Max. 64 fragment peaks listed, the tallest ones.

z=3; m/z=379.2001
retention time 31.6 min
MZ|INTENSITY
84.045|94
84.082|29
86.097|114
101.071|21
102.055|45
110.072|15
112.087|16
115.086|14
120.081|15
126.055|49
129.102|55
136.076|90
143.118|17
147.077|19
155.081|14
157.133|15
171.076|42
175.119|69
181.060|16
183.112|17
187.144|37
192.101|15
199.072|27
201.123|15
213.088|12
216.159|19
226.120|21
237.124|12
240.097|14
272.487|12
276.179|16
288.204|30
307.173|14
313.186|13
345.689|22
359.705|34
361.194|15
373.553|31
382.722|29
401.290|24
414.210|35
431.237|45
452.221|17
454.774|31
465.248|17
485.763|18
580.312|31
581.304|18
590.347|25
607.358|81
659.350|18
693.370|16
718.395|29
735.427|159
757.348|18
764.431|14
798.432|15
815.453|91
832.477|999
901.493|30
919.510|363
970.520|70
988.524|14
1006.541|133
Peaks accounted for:
* 84.05 = imm. E-H2O
* 86.10 = imm. L/I
* 101.07 = imm. Q
* 102.06 = a1
* 112.09 = imm. R-NH3
* 136.08 = imm. Y
* 175.12 = y1
* 199.07 = b2-H2O
* 226.12 = internal PQ
* 288.20 = y2
* 307.17 = y7+++
* 359.71 = y5-NH3++
* 590.35 = y4-NH3
* 718.40 = y5-NH3
* 735.43 = y5
* 815.45 = y6-NH3
* 832.48 = y6
* 901.49 = y7-H2O
* 919.51 = y7
* 988.52 = y8-H2O
* 1006.54 = y8
Peptide: ESSPQYRLR, probability 0.99
Precursor mass error: +0.3 ppm | Explained intensity: 70% | Backbone bonds with an ion: 6 of 8 | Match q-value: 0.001 | From protein: Ataxin-2-like protein (ATXN2L, Q8WWM7) | Taxon: Homo sapiens

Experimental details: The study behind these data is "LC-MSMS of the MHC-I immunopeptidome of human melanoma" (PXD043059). The material is from Homo sapiens. Digestion enzyme: none used. Instrument used: orbitrap.